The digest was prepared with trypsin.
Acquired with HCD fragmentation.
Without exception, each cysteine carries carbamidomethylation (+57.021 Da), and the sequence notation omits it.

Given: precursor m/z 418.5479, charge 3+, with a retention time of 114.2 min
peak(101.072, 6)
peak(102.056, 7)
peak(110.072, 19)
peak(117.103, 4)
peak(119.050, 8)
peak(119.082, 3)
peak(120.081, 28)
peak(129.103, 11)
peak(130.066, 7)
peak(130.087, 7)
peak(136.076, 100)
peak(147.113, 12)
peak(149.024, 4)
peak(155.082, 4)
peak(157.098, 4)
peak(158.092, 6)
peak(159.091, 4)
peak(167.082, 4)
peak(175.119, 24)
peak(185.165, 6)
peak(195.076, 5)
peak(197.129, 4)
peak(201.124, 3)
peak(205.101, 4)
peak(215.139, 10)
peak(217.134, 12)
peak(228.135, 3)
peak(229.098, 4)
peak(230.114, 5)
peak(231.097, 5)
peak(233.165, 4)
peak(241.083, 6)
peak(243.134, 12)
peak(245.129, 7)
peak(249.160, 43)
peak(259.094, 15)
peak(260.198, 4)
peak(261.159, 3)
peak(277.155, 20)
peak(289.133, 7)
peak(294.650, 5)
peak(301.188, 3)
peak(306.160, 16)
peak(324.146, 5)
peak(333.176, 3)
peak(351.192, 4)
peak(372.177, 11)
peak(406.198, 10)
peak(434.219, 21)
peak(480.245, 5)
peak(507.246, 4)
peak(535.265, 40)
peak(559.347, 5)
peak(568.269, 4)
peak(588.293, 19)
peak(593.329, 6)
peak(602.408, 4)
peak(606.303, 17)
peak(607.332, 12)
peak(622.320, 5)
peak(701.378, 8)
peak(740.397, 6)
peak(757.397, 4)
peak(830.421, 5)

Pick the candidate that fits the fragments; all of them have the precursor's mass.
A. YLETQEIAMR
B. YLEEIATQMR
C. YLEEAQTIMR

Answer: B
Number of matched b and y ions: 5 for A, 7 for B and 4 for C.

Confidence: secure
Annotated peaks: 101.072 -> Imm-Q, 102.056 -> Imm-E, 136.076 -> Imm-Y, 158.092 -> y(1)-17, 175.119 -> y(1), 215.139 -> internal LE-28, 230.114 -> internal TQ, 231.097 -> internal EE-28, 241.083 -> internal EE-18, 243.134 -> internal LE, 249.160 -> a(2), 259.094 -> internal EE, 277.155 -> b(2), 289.133 -> y(2)-17, 294.650 -> y(5)-18^2, 306.160 -> y(2), 351.192 -> y(6)-18^2, 372.177 -> internal LEE, 406.198 -> b(3), 434.219 -> y(3), 535.265 -> y(4), 588.293 -> y(5)-18, 606.303 -> y(5), 701.378 -> y(6)-18, 830.421 -> y(7)-18